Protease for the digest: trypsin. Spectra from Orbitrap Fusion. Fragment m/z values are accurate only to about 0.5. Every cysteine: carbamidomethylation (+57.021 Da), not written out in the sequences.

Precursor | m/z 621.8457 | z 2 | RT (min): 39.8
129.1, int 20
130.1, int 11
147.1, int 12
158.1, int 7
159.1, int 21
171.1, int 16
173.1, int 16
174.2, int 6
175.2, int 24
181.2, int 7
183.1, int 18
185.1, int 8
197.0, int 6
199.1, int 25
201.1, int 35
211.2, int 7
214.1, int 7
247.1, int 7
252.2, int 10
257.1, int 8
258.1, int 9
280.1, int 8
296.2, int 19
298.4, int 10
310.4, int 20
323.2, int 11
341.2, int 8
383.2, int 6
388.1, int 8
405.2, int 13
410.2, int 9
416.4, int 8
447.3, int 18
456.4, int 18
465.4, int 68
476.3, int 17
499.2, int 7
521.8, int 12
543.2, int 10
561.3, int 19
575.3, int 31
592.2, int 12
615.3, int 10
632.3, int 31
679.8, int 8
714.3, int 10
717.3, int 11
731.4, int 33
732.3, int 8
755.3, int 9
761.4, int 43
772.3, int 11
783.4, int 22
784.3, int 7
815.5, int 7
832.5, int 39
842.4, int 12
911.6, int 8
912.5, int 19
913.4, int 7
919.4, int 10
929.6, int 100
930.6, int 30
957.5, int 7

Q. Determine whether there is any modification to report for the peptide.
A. No, nothing to report.

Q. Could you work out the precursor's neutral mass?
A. 1241.677 Da, the result of (m/z minus 1.00728) times 2.

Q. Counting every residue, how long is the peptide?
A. A total of 11 residues.

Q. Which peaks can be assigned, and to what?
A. 147.1 y_1 +K, 447.3 y_3 +HY, 561.3 y_4 +N, 632.3 y_5 +A, 731.4 y_6 +V, 832.5 y_7 +T, 929.6 y_8 +P, 465.4 y_8++, 521.8 y_9++ +L, 201.1 b_2 +LS, 129.1 y_1-H2O, 815.5 y_7-NH3, 911.6 y_8-H2O, 912.5 y_8-NH3, 183.1 b_2-H2O, 296.2 b_3-H2O, 173.1 a_2, 383.2 a_4, 732.3 y_6 isotope, 913.4 y_8-NH3 isotope, 930.6 y_8 isotope

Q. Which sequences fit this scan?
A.
- LSLPTVANHYK 99%

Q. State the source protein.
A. Fructose-bisphosphate aldolase class 1 (MSMEG_3507, A0QY23), residues 215 to 225.

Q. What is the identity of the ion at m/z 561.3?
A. The annotation at m/z 561.3 is y_4, which stands for the last 4 residues (NHYK), charge 1+.

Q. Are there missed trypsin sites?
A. No.

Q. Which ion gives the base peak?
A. m/z 929.6 is due to y_8, that is, the last 8 residues (PTVANHYK), charge 1+.